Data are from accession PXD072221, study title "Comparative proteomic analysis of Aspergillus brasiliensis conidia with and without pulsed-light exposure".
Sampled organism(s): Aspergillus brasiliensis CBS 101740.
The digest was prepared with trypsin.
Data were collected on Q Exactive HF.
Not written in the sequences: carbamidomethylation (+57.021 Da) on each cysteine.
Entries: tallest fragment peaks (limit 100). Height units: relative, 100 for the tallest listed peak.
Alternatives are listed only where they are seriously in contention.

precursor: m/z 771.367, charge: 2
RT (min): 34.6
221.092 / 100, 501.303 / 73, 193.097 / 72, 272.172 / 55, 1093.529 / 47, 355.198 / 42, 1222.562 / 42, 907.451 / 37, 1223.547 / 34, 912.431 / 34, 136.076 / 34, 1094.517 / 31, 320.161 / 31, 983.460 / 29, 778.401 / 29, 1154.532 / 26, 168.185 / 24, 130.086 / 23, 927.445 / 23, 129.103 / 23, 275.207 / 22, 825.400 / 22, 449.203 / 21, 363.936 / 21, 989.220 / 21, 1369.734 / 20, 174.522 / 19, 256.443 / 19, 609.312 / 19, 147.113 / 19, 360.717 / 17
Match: GYVEWENYPEKK, probability 99%
Calculated mass: 1540.7198 Da | Species: Aspergillus brasiliensis | Measured neutral mass: 1540.719 Da | Order not fixed by the main ion series: G1-Y2, N7-Y8, P9-E10
Matched peaks:
147.113 → y1 +K
275.207 → y2 +K
501.303 → y4 +PE
778.401 → y6 +NY
907.451 → y7 +E
1093.529 → y8 +W
1222.562 → y9 +E
221.092 → b2 +GY
320.161 → b3 +V
449.203 → b4 +E
129.103 → y1-H2O
130.086 → y1-NH3
193.097 → a2
355.198 → int. PEK
136.076 → imm Y
Probable second peptide in the scan: GSDEGNASTDFDISK (2+), giving y7 825.400, y8 912.431, y9 983.460, y11 1154.532